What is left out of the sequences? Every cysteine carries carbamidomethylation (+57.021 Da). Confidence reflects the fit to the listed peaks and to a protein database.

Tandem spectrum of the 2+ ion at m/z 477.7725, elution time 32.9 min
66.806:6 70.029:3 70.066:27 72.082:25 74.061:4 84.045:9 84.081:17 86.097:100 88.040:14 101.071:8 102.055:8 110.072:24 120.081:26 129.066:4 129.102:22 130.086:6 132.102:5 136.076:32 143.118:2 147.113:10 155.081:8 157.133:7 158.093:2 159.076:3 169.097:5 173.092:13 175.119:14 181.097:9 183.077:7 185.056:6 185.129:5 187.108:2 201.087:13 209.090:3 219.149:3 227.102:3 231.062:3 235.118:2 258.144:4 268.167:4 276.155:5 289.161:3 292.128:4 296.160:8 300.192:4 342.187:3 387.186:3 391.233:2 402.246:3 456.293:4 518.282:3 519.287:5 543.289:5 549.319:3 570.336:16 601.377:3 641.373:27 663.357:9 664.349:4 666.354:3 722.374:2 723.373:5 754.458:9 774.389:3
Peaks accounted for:
132.102,y1 +L
300.192,y3 +PA
456.293,y4 +R
570.336,y5 +N
641.373,y6 +A
754.458,y7 +L
201.087,b2 +EA
185.129,y2-H2O
183.077,b2-H2O
296.160,b3-H2O
102.055,a1
173.092,a2
342.187,internal ANR
70.066,imm P
84.045,imm E-H2O
86.097,imm L/I
Assignment: EALANRPAL [99%]
Elemental formula: C41H71N13O13; Calculated mass: 953.5294 Da; Error: +1.1 ppm; Cleavages seen: 6 of 8; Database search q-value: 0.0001

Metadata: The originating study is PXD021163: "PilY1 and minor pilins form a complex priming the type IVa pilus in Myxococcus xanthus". The sample was prepared from Myxococcus xanthus DK 1622. Peptides were generated by digestion with trypsin. Acquisition instrument: Q Exactive.